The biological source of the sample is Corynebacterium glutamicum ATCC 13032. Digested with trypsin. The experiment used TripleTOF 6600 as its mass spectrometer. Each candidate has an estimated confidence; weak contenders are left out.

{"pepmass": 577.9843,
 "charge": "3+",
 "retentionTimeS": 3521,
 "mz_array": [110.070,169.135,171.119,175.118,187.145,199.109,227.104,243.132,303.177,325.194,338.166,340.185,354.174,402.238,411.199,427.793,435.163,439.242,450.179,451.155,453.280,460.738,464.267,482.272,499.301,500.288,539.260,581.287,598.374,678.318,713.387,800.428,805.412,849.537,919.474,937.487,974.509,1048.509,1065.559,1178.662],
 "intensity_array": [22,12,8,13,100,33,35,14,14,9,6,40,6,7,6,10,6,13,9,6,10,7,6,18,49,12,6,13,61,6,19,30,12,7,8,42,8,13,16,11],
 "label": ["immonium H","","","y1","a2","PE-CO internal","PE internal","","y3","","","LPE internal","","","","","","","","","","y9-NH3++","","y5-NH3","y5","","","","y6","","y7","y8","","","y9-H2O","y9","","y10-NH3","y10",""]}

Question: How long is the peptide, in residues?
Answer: Residue count: 16.

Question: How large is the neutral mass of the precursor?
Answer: 1730.931 Da, the result of (m/z minus 1.00728) times 3.

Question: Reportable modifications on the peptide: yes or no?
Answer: No, none.

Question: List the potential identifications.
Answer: TLPEIIQHSDVPVGAR
Reliability: secure, 99%